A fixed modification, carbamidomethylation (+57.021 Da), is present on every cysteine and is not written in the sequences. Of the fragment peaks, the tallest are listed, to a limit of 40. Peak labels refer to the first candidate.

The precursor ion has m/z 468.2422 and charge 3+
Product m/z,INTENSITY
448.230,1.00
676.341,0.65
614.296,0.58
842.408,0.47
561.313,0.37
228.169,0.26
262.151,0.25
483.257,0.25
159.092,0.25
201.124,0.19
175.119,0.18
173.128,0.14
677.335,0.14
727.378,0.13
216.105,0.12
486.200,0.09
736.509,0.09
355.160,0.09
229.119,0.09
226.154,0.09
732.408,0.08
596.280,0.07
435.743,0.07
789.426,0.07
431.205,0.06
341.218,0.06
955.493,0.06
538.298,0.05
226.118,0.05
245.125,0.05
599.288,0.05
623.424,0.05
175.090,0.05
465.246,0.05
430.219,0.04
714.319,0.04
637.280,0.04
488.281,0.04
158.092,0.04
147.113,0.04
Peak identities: 175.119 -> y1 +R, 262.151 -> y2 +S, 448.230 -> y3 +W, 561.313 -> y4 +I, 676.341 -> y5 +D, 789.426 -> y6 +I, 226.154 -> b2 +KP, 483.257 -> b4 +QE, 614.296 -> b5 +M, 727.378 -> b6 +I, 842.408 -> b7 +D, 955.493 -> b8 +I, 158.092 -> y1-NH3, 245.125 -> y2-NH3, 430.219 -> y3-H2O, 431.205 -> y3-NH3, 216.105 -> y3-NH3²⁺, 465.246 -> b4-H2O, 201.124 -> internal ID-CO, 226.118 -> internal PQ, 229.119 -> internal ID, 355.160 -> internal PQE, 486.200 -> internal PQEM, 599.288 -> internal PQEMI, 159.092 -> imm W
Candidate sequences:
* KPQEMIDIWSR: 0.99
Monoisotopic mass: 1401.7075 Da; Bonds covered: 8 of 10; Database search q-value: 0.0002; Observed mass: 1401.705 Da

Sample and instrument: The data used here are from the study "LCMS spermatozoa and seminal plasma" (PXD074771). Source organism: Equus caballus. Sample conditions: material: spermatozoa (semen pellet). The protease here was trypsin. Fragmentation: HCD; instrument: Q Exactive HF.